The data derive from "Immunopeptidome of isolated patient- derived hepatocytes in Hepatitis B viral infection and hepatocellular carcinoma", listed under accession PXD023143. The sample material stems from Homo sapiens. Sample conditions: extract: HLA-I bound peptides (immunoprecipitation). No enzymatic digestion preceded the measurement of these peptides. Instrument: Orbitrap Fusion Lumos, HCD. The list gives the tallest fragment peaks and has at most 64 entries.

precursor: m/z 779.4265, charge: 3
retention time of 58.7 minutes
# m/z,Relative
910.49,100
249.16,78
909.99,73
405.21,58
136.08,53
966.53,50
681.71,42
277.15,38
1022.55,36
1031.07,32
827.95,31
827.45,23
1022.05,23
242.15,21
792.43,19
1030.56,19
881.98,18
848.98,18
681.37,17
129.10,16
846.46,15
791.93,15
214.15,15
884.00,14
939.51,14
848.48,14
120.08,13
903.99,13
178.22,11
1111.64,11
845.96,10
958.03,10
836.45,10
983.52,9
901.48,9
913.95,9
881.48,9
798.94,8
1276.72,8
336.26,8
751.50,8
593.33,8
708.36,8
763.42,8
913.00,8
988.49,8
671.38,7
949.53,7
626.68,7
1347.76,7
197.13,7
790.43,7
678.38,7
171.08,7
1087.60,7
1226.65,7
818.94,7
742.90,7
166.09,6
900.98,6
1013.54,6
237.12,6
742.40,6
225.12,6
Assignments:
- 166.09: y1 +F
- 237.12: y2 +A
- 593.33: y5 +KEV
- 708.36: y6 +D
- 836.45: y7 +K
- 949.53: y8 +L
- 1276.72: y11 +AQK
- 1347.76: y12 +A
- 845.96: y15++ +NTQ
- 881.48: y16++ +A
- 909.99: y17++ +G
- 966.53: y18++ +I
- 1030.56: y19++ +Q
- 277.15: b2 +YL
- 405.21: b3 +Q
- 900.98: y17-H2O++
- 901.48: y17-NH3++
- 1022.05: y19-NH3++
- 249.16: a2
- 214.15: internal LQ-CO
- 242.15: internal LQ
- 120.08: imm. F
- 136.08: imm. Y
- 846.46: y15++ M+1
- 881.98: y16++ M+1
- 910.49: y17++ M+1
- 1022.55: y19-NH3++ M+1
Potential peptides: {"YLQIGANTQAAQKLKDKEVAF": "high, 99%"}
Precursor mass error: +1.7 ppm; Share of listed intensity explained: 61%; Stretches of unproven order: Y1-L2, N7-Q9, A11-K13, K17-V19